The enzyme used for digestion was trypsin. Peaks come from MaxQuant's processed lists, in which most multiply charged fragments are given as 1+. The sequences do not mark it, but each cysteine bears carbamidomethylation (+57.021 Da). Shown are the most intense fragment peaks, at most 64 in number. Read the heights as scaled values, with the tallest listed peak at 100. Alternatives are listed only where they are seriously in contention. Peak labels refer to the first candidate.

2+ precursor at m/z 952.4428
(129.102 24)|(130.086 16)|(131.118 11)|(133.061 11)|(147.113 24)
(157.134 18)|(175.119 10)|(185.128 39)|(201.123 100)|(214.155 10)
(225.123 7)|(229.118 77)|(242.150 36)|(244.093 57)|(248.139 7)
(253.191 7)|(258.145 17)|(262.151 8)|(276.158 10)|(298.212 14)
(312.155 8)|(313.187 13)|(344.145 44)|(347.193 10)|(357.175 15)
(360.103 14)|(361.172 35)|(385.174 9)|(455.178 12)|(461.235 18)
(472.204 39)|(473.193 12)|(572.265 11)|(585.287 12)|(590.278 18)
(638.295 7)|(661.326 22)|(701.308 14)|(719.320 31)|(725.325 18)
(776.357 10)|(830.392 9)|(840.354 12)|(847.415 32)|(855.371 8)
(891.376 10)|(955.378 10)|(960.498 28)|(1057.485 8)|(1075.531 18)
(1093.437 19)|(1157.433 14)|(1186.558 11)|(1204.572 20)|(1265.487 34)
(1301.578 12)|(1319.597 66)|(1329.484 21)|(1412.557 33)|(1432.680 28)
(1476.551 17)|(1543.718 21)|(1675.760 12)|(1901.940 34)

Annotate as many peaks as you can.
147.11  y1 +K
276.16  y2 +E
347.19  y3 +A
461.24  y4 +N
590.28  y5 +E
719.32  y6 +E
847.42  y7 +K
960.50  y8 +I
1075.53  y9 +D
1204.57  y10 +E
1319.60  y11 +D
1432.68  y12 +I
1675.76  y14 +DQ
229.12  b2 +DL
344.15  b3 +D
472.20  b4 +Q
585.29  b5 +I
129.10  y1-H2O
130.09  y1-NH3
258.15  y2-H2O
572.27  y5-H2O
701.31  y6-H2O
830.39  y7-NH3
1186.56  y10-H2O
1301.58  y11-H2O
1543.72  y13-NH3
455.18  b4-NH3
201.12  a2
214.16  internal QI-CO
242.15  internal QI
244.09  internal DQ
357.18  internal LDQ
360.10  internal DED

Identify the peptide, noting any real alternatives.
1. DLDQIDEDIKEENAEK: 99%